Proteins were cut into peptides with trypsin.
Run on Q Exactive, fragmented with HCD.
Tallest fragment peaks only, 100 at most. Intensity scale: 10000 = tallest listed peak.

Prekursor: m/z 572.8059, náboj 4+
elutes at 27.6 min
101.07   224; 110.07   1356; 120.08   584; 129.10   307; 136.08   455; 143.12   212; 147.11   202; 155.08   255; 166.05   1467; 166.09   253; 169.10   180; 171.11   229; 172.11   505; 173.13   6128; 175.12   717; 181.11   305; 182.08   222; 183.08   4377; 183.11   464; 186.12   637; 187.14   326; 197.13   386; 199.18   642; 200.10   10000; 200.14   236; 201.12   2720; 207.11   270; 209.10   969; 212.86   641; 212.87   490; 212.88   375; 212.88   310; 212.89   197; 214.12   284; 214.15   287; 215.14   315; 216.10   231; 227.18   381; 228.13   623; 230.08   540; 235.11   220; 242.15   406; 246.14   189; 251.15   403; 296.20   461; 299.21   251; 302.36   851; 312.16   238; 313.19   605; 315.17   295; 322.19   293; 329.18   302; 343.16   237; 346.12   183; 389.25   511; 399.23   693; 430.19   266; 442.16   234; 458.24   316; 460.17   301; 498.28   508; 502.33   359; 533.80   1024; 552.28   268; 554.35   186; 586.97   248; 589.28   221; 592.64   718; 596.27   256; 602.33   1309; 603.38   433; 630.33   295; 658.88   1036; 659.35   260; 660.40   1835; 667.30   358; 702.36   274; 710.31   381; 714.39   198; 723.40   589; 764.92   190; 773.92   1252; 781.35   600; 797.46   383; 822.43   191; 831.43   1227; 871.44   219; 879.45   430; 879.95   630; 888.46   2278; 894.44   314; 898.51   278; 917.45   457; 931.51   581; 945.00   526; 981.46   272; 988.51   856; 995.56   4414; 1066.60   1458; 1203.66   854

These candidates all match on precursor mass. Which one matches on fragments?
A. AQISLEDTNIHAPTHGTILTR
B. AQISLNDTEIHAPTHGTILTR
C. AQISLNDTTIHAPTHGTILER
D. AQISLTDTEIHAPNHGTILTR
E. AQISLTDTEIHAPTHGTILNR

Choice B, AQISLNDTEIHAPTHGTILTR.

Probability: 99%
Fragment matches: {"101.07": "imm(Q)", "110.07": "imm(H)", "169.10": "AP internal", "172.11": "a2", "173.13": "IS-CO internal", "175.12": "y1", "181.11": "HA-CO internal", "183.08": "b2-NH3", "183.11": "IS-H2O internal", "186.12": "y3-H2O(2+)", "187.14": "TI-CO internal", "197.13": "TI-H2O internal", "199.18": "IL-CO internal", "200.10": "b2", "200.14": "LN-CO internal", "201.12": "IS internal", "209.10": "HA internal", "214.15": "QI-CO internal", "215.14": "TI internal", "227.18": "IL internal", "228.13": "LN internal", "230.08": "ND internal", "242.15": "QI internal", "251.15": "IH internal", "313.19": "b3", "315.17": "SLN internal", "322.19": "IHA internal", "329.18": "QIS internal", "343.16": "LND internal", "346.12": "DTE internal", "389.25": "y3", "399.23": "y7(2+)", "430.19": "SLND internal", "460.17": "NDTE internal", "498.28": "y9(2+)", "502.33": "y4", "533.80": "y10(2+)", "592.64": "y16(3+)", "602.33": "y11(2+)", "603.38": "y5", "630.33": "y17(3+)", "658.88": "y12(2+)", "659.35": "y18(3+)", "660.40": "y6", "714.39": "y13-H2O(2+)", "723.40": "y13(2+)", "764.92": "y14-H2O(2+)", "773.92": "y14(2+)", "797.46": "y7", "822.43": "y15-H2O(2+)", "831.43": "y15(2+)", "879.45": "y16-H2O(2+)", "879.95": "y16-NH3(2+)", "888.46": "y16(2+)", "898.51": "y8", "945.00": "y17(2+)", "988.51": "y18(2+)", "995.56": "y9", "1066.60": "y10", "1203.66": "y11"}